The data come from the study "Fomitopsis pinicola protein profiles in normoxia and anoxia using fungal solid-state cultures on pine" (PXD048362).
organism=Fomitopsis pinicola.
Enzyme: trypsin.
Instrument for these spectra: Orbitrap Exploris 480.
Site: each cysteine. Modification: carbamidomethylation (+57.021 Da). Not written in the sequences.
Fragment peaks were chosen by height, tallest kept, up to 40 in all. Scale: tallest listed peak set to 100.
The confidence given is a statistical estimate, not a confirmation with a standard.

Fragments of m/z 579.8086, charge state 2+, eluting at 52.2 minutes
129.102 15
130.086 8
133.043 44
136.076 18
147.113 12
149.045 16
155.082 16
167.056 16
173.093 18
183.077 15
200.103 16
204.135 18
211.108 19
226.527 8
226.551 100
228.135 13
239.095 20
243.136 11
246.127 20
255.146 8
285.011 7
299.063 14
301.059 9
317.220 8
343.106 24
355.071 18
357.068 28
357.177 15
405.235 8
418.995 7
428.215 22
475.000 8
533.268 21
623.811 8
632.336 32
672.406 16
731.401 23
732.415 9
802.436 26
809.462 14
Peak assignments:
y5 533.268
y6 +V 632.336
y7 +V 731.401
y8 +A 802.436
b3 +[Acetyl]-SVQ 357.177
b4 +A 428.215
y2-NH3 255.146
b2-H2O 211.108
Candidates, best first:
1) [Acetyl]-SVQAVVSSSPR (0.90)
Chemical formula: C48H83N15O18; Theoretical neutral mass: 1157.6041 Da; Precursor mass error: -1.2 ppm; Backbone bonds with an ion: 4 of 10; Protein: Homoserine dehydrogenase (FOMPIDRAFT_1118818, S8EBS9); Position in protein: 2-12; Neutral mass: 1157.603 Da